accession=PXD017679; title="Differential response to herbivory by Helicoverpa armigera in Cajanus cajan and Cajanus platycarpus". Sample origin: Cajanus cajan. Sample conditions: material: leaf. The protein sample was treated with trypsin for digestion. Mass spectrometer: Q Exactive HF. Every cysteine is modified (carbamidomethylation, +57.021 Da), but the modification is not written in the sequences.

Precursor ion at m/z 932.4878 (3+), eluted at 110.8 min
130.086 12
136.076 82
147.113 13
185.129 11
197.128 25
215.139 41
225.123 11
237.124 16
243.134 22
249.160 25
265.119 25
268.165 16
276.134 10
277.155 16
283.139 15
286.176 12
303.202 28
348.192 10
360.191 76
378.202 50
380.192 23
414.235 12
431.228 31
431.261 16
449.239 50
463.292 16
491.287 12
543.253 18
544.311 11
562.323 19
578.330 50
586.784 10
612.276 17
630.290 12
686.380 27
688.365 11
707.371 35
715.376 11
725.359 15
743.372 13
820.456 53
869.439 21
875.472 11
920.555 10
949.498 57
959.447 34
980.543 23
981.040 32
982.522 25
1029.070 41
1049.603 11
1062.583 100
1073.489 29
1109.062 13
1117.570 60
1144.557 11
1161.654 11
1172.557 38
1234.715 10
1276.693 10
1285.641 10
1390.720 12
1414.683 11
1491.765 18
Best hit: ITYIAPPGQYSITDNVLELEFQGVK
Estimated probability: 99%
Chemical formula: C129H199N29O40
Calculated mass: 2794.4429 Da
Precursor mass error: -0.5 ppm
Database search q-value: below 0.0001
From protein: V-type proton ATPase catalytic subunit A (KK1_000036, A0A151SGF9)
Species: Cajanus cajan
Stretches of unproven order: I1-T2, P6-I12, D14-N15, G23-V24
Fragment assignments: 130.086 y1-NH3+, 136.076 immonium Y, 147.113 y1+, 185.129 int. IA, 197.128 b2-H2O+, 215.139 b2+, 225.123 int. LE-H2O, 237.124 int. TY-CO, 243.134 int. LE, 249.160 int. YI-CO, 265.119 int. TY, 276.134 int. FQ, 277.155 int. YI, 283.139 int. PGQ, 286.176 y3-NH3+, 303.202 y3+, 348.192 int. YIA, 360.191 b3-H2O+, 378.202 b3+, 380.192 int. PPGQ, 414.235 y4-NH3+, 431.261 y4+, 449.239 int. TYIA, 463.292 a4+, 491.287 b4+, 543.253 int. PPGQY, 544.311 b5-H2O+, 562.323 b5+, 578.330 y5+, 630.290 int. PPGQYS, 707.371 y6+, 820.456 y7+, 949.498 y8+, 1062.583 y9+, 1109.062 y20-NH3++, 1117.570 y20++, 1161.654 y10+, 1390.720 y12+, 1491.765 y13+